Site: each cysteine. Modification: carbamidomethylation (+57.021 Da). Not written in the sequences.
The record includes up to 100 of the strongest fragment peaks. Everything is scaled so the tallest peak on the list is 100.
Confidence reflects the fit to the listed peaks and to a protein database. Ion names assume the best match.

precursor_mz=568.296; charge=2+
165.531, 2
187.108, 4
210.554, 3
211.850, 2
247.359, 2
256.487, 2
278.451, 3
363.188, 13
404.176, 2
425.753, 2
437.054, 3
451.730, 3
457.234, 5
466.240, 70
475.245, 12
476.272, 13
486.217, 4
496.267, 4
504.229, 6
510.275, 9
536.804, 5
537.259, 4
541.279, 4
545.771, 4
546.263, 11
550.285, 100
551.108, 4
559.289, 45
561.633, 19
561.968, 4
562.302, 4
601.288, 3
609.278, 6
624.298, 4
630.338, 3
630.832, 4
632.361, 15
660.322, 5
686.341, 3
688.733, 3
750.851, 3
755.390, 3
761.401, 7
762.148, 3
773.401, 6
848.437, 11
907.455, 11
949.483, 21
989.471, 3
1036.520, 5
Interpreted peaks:
* 187.108 = b2+
* 363.188 = y3+
* 466.240 = y9-H2O++
* 475.245 = y9++
* 476.272 = y4+
* 486.217 = b5-H2O+
* 504.229 = b5+
* 559.289 = precursor-H2O++
* 632.361 = y6+
* 660.322 = b7+
* 755.390 = b8-H2O+
* 761.401 = y7+
* 773.401 = b8+
* 848.437 = y8+
* 949.483 = y9+
* 989.471 = b10+
* 1036.520 = y10+
Candidates, best first:
  VSTSEGVITDK 99%
Formula: C47H82N12O20; Explained intensity: 50%; Bond coverage: 8 of 10; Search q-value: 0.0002; Source protein: Small ribosomal subunit protein uS8 (rpsH, P66629); Location: 106-116; Organism: Staphylococcus aureus; Measured neutral mass: 1134.577 Da; Residues the ladder does not order: G6-V7, T9-D10

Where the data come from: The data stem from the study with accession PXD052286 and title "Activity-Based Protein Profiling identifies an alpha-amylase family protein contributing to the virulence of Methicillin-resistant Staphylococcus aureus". Source species: Staphylococcus aureus. Enzymatic digestion was performed using trypsin. Fragment spectra were generated by CID and measured on LTQ Orbitrap.